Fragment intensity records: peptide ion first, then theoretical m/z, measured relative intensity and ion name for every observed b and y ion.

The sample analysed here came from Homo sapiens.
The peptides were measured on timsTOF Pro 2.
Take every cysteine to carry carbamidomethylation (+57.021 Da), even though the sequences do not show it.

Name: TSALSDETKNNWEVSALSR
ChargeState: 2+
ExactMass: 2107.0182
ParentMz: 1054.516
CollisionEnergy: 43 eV
mz_array: [533.304,575.267,704.310,933.452,1047.495,1061.537,1161.538,1404.723]
intensity_array: [100,69,52,83,46,73,46,58]
assignment: ["y5","b6","b7","b9","b10","y9","b11","y12"]

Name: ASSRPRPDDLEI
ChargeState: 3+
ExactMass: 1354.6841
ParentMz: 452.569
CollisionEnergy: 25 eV
mz_array: [434.225,491.739,548.281,599.315,604.282,612.802,655.363]
intensity_array: [49,49,26,30,21,100,15]
assignment: ["b8^2","b9^2","b10^2","y10^2","y5","b11^2","b6"]

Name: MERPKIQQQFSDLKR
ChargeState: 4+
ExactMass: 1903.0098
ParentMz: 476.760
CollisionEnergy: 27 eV
mz_array: [208.653,303.214,416.298,417.191,442.245,506.274,531.325,618.357,642.339,695.894,744.420,765.425,865.456,893.484,1011.540]
intensity_array: [100,73,59,58,66,98,88,75,45,44,86,17,61,53,16]
assignment: ["y3^2","y2","y3","b3","b7^2","b8^2","y4","y5","b5","y11^2","y12^2","y6","b14^2","y7","b8"]

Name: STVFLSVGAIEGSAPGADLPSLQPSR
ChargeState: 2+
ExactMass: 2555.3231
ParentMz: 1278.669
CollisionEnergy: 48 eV
mz_array: [288.155,359.204,487.262,635.340,784.431,791.430,862.467,897.515,975.551,1104.594,1161.615,1237.654,1308.691,1319.684,1395.723,1581.787]
intensity_array: [81,100,63,56,14,29,73,33,39,29,28,28,33,34,48,35]
assignment: ["b3","y3","y4","b6","y7","b8","b9","y8","b10","b11","b12","y12","y13","b14","y14","y16"]

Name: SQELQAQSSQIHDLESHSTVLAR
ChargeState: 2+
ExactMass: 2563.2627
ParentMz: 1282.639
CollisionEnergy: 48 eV
mz_array: [246.156,359.240,458.309,559.356,1200.585,1364.692]
intensity_array: [100,57,26,31,13,24]
assignment: ["y2","y3","y4","y5","b11","y12"]

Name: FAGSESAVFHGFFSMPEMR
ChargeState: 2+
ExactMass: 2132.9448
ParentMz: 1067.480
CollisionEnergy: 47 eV
mz_array: [306.159,492.209,532.255,663.295,750.327,897.396,1033.474,1044.464,1101.486,1238.545,1385.613,1484.681,1555.719]
intensity_array: [100,19,83,81,22,41,91,78,39,72,57,61,56]
assignment: ["y2","b5","y4","y5","y6","y7","b10","y8","y9","y10","y11","y12","y13"]

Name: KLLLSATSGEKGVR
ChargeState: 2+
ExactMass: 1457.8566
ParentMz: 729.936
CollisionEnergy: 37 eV
mz_array: [459.304,468.354,626.424,645.368,727.471,732.400,814.503,833.448,904.485,991.517,1104.601,1217.685]
intensity_array: [59,100,13,35,54,57,39,46,50,27,67,30]
assignment: ["y4","b4","b6","y6","b7","y7","b8","y8","y9","y10","y11","y12"]

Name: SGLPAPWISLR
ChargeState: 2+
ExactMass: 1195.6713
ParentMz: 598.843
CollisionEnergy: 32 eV
mz_array: [258.145,288.203,355.198,375.235,488.319,523.287,674.398,771.451,842.488,939.541]
intensity_array: [45,31,23,20,25,55,17,100,18,37]
assignment: ["b3","y2","b4","y3","y4","b6","y5","y6","y7","y8"]

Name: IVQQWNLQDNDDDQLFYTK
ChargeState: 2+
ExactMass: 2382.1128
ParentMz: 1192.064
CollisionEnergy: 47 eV
mz_array: [411.224,469.277,558.292,655.356,671.376,769.399,882.483,914.462,1010.542,1029.489,1239.612,1258.559,1373.586,1501.644,1584.693,1614.728]
intensity_array: [100,56,69,27,53,89,42,14,12,12,36,38,12,54,26,49]
assignment: ["y3","b4","y4","b5","y5","b6","b7","y7","b8","y8","b10","y10","y11","y12","b13","y13"]